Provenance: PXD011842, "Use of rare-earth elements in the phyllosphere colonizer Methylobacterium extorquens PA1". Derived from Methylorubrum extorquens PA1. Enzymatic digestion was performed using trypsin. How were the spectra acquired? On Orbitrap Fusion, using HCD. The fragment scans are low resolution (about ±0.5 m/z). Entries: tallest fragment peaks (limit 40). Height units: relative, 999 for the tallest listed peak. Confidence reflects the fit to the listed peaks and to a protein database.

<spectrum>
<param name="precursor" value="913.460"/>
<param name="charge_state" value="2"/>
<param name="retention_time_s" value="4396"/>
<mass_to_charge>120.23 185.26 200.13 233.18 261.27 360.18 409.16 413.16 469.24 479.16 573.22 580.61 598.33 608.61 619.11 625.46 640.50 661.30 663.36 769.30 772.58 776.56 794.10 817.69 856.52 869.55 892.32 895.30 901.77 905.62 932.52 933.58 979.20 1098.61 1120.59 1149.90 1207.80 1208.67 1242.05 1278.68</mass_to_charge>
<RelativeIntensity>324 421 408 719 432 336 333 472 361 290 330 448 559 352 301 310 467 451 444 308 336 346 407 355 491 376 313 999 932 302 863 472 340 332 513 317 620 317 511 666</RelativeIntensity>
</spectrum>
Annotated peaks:
* 233.18 = a_2
* 261.27 = b_2
* 663.36 = y_7
* 776.56 = y_8
* 932.52 = y_10
* 933.58 = y_10 13C
* 1120.59 = y_12
* 1207.80 = y_13
* 1208.67 = y_13 13C
* 1278.68 = y_14
Likeliest peptide: FLSTVASGMGVLASSGADR
Confidence: fairly high
Competing matches: none
PTMs: none
Calculated monoisotopic mass: 1824.9040 Da
Observed mass: 1824.905 Da
Residues the ladder does not order: F1-L2, S3-V5, G8-M9, G10-V11, A13-R19